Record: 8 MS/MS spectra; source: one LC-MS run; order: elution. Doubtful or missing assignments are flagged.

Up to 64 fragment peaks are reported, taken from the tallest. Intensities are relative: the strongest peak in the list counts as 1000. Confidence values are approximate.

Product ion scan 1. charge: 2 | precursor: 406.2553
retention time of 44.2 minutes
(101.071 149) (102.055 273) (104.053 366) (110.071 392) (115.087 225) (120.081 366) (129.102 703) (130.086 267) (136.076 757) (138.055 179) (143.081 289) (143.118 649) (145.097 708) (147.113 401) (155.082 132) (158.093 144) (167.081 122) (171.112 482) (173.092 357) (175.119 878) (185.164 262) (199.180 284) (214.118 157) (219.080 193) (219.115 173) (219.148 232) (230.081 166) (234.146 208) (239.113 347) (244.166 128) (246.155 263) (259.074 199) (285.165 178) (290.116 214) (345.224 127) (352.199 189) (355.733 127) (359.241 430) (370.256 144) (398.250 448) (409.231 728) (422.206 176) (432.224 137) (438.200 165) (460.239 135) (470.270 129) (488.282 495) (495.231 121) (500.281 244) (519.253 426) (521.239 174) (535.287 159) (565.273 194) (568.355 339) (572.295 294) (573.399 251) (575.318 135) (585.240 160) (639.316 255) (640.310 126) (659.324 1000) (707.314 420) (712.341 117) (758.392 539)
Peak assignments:
147.11 y1+
234.15 y2+
573.40 y5+
355.73 y6++
239.11 b2+
352.20 b3+
129.10 y1-H2O+
130.09 y1-NH3+
110.07 imm. H
Shortlist:
#1 THLLISK 50%

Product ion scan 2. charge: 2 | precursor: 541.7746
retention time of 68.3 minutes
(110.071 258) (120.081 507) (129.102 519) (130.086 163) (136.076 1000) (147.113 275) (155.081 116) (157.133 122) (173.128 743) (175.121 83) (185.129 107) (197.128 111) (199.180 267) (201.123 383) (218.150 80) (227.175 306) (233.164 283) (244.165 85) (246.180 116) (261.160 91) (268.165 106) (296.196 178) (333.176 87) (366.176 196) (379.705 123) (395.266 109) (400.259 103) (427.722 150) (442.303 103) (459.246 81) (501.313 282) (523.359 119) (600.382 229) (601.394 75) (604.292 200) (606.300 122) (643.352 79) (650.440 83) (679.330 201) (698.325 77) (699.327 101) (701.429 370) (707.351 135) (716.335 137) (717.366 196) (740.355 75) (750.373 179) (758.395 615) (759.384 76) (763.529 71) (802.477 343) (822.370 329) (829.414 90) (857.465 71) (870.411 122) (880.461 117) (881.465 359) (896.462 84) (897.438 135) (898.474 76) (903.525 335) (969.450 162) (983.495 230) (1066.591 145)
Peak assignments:
147.11 y1+
333.18 y3+
604.29 y6+
427.72 y8++
366.18 b3+
750.37 b7+
129.10 y1-H2O+
130.09 y1-NH3+
201.12 a2+
110.07 imm. H
Shortlist:
#1 IDHLGVDADK 90%
Taxon: Rhizobium johnstonii
Order not shown by the fragments: I1-D2, G5-D7, A8-D9

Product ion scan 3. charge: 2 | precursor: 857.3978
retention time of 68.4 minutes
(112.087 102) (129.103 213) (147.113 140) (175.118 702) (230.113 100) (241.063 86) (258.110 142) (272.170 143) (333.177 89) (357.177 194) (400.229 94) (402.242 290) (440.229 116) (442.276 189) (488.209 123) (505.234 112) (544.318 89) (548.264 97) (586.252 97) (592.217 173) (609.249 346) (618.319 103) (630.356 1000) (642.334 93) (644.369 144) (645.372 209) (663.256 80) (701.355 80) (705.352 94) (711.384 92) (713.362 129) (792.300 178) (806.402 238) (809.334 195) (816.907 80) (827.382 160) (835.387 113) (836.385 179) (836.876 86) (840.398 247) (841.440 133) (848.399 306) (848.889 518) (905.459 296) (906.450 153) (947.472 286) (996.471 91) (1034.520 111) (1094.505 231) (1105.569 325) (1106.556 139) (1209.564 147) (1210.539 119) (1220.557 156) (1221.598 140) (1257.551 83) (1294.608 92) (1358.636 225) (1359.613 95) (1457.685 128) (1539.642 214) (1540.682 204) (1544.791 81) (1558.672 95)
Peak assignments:
175.12 y1+
505.23 y5+
618.32 y6+
705.35 y7+
806.40 y8+
905.46 y9+
1034.52 y10+
1105.57 y11+
1220.56 y12+
241.06 b2+
609.25 b5+
809.33 b7+
1209.56 b11+
488.21 y5-NH3+
592.22 b5-NH3+
663.26 b6-NH3+
792.30 b7-NH3+
848.40 precursor-H2O++
848.89 precursor-NH3++
112.09 imm. R-NH3
Shortlist:
#1 C[Pyro-carbamidomethyl]PPRDAEVTSLSGGER 75%

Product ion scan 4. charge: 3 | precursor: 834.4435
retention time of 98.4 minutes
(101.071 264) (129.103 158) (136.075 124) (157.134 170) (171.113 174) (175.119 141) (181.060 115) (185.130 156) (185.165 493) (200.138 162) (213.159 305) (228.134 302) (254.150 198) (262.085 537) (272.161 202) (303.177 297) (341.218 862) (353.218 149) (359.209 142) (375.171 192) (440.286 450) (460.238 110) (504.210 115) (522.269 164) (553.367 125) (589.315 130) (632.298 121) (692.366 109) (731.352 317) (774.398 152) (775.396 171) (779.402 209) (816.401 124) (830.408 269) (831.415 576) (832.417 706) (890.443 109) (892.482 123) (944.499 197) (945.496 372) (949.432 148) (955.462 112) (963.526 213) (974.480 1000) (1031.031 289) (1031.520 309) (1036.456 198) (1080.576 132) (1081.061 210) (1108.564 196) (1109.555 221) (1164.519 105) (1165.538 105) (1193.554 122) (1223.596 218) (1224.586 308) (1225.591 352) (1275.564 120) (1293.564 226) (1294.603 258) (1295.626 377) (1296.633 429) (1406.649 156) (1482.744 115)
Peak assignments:
175.12 y1+
359.21 y3+
522.27 y4+
692.37 y6+
779.40 y7+
892.48 y8+
963.53 y9+
890.44 y16++
974.48 y18++
1031.03 y19++
1080.58 y20++
213.16 b2+
341.22 b3+
440.29 b4+
553.37 b5+
185.17 a2+
254.15 ALS-H2O internal
272.16 ALS internal
101.07 imm. Q
136.08 imm. Y
Shortlist:
#1 LVQVLPAYESSHNVALSAVYPSR at M+1 99%
Order not shown by the fragments: L1-V2, P6-A7, Y8-V14, A18-V19, P21-S22

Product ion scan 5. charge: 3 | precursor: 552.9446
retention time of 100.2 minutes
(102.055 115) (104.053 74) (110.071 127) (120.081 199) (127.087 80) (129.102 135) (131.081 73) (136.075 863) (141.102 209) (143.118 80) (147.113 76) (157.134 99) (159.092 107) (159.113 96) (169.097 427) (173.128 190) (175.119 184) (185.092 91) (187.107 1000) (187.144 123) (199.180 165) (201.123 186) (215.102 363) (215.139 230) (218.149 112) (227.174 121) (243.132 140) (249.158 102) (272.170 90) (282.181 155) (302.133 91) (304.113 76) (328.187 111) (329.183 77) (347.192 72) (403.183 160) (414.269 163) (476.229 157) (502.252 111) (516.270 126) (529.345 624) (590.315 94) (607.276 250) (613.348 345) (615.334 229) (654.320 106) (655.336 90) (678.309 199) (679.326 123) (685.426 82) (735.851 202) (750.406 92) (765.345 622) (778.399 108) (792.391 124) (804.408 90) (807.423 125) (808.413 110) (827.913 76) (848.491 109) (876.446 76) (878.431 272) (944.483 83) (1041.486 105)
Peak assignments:
147.11 y1+
218.15 y2+
347.19 y3+
476.23 y4+
607.28 y5+
678.31 y6+
765.35 y7+
878.43 y8+
1041.49 y9+
201.12 b2+
403.18 b4+
502.25 b5+
615.33 b6+
778.40 b7+
129.10 y1-H2O+
329.18 y3-H2O+
173.13 a2+
750.41 a7+
302.13 SDV internal
304.11 TSD internal
328.19 DVL internal
102.06 imm. E
104.05 imm. M
136.08 imm. Y
Shortlist:
#1 VTSDVLYLSAMEEAK at M+1 99%
Order not shown by the fragments: V1-T2, S3-D4

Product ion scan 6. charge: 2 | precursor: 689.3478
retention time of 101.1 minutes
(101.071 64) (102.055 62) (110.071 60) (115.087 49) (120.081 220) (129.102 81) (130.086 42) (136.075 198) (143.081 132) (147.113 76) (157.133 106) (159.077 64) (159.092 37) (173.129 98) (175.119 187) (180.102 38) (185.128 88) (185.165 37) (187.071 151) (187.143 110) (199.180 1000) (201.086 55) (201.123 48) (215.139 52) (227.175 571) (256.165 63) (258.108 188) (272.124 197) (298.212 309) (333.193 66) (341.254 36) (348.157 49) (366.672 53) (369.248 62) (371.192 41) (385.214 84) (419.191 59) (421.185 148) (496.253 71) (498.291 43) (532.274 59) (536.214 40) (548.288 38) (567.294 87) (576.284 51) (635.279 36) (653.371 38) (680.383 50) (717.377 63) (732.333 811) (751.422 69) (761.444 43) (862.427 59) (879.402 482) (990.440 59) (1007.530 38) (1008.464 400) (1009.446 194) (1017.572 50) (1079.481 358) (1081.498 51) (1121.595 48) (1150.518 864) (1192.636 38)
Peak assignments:
175.12 y1+
421.19 y3+
536.21 y4+
635.28 y5+
732.33 y6+
366.67 y6++
879.40 y7+
1079.48 y9+
1150.52 y10+
227.18 b2+
298.21 b3+
369.25 b4+
498.29 b5+
990.44 y8-H2O+
199.18 a2+
341.25 a4+
115.09 AA-CO internal
143.08 AA internal
157.13 IA-CO internal
185.13 IA internal
201.09 AE internal
256.17 IAA internal
272.12 AAE internal
348.16 AEF internal
419.19 AAEF internal
102.06 imm. E
120.08 imm. F
Shortlist:
#1 LIAAEFPVDMDR at M+1 95%
Order not shown by the fragments: M10-D11

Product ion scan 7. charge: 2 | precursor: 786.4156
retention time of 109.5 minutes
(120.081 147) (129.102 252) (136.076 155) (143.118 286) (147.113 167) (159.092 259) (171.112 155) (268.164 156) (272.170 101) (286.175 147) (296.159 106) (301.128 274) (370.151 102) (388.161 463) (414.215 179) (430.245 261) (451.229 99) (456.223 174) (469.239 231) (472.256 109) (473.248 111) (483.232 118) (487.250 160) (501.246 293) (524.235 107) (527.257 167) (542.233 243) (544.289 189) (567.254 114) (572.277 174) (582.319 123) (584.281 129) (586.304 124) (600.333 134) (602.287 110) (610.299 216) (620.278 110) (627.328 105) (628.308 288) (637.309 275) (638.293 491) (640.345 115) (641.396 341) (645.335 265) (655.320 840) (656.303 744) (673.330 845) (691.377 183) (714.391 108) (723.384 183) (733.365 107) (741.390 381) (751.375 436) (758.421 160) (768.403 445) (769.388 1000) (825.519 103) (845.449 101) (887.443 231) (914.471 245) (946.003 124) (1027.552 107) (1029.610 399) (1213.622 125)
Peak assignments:
272.17 y2+
914.47 y7+
1027.55 y8+
473.25 b4+
544.29 b5+
136.08 imm. Y
Shortlist:
#1 IIDMALHEGRYPR at M+1 45%

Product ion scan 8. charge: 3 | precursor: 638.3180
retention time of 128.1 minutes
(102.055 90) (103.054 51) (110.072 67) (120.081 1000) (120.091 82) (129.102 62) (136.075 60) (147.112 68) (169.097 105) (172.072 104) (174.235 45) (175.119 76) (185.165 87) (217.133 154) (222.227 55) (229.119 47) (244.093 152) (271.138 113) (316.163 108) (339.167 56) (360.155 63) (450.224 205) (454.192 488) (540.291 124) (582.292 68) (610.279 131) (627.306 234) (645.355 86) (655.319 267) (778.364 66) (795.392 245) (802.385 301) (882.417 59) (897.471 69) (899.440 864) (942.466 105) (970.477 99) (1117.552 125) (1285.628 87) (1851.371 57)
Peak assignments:
175.12 y1+
540.29 y4+
655.32 y5+
802.39 y6+
899.44 y7+
450.22 y7++
970.48 y8+
1117.55 y9+
1285.63 y11+
172.07 b2+
271.14 b3+
627.31 b6+
795.39 b8+
942.47 b9+
882.42 y7-NH3+
610.28 b6-NH3+
778.36 b8-NH3+
169.10 PA internal
244.09 DQ internal
316.16 PAF internal
360.16 PFD internal
120.08 imm. F
Shortlist:
#1 NGVDQLPAFAPFDFFAR at M+1 99%
Order not shown by the fragments: N1-G2, D4-L6, P7-A8, F14-A16

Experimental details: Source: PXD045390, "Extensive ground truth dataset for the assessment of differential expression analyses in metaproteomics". Peptides were generated by digestion with trypsin. MS instrument: Orbitrap Exploris 480 | fragmentation: HCD.